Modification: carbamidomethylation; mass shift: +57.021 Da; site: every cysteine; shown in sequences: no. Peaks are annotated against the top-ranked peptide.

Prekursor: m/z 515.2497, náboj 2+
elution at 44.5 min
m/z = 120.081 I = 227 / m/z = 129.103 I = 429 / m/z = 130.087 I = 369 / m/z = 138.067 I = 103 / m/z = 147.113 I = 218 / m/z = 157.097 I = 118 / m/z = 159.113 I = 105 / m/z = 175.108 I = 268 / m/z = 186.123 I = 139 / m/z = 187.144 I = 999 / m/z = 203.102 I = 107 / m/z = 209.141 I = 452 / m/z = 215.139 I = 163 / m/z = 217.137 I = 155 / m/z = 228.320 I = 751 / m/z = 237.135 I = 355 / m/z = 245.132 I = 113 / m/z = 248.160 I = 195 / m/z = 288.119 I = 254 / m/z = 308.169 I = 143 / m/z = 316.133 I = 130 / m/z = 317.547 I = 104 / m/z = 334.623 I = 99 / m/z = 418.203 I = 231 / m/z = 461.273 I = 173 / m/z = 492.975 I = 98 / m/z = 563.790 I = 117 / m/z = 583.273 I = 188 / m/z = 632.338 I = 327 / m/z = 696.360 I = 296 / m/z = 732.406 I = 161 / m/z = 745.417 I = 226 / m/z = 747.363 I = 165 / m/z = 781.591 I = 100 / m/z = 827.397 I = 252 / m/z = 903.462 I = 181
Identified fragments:
129.10  y1-18
130.09  y1-17
147.11  y1
175.11  a2
203.10  b2
248.16  y2
316.13  b3-18
583.27  y5
696.36  y6
827.40  y7
Rank 1: TTMIGYDTK
Probability: 0.99
Molecular formula: C44H72N10O16S
Mass error: -0.0 ppm
Share of listed intensity explained: 29%
Bonds covered: 5 of 8
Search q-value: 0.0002
Neutral mass: 1028.485 Da
Order not fixed by the main ion series: G5-D7

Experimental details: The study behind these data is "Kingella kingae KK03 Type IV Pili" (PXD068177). Sampled organism(s): Kingella kingae PYKK081. Sample details: strain: KK03; genotype: wild type; material: purified type IV pili; medium: chocolate agar. Proteins were digested with trypsin. Measurements were performed with Orbitrap Exploris 480 as the instrument.